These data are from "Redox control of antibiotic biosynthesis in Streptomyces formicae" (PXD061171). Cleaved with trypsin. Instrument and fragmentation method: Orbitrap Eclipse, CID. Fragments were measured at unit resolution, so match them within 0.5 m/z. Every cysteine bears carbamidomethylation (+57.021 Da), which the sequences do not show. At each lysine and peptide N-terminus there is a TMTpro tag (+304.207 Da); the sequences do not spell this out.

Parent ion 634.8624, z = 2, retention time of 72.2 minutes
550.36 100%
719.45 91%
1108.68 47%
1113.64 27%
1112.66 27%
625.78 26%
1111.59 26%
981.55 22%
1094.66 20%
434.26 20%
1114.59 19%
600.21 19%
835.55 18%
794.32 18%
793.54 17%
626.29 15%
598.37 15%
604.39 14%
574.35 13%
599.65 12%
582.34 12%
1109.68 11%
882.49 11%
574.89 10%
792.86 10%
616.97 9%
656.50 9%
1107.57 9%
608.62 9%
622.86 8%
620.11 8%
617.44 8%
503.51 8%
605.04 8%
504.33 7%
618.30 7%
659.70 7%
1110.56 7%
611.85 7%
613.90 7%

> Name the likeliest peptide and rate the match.
EGLDYVLR
Reliability: 0.99

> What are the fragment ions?
ion	m/z
y4	550.36
b4	719.45
parent-H2O 2+	625.78
b6	981.55
b7	1094.66
b1	434.26
y7	835.55
b3	604.39
b5	882.49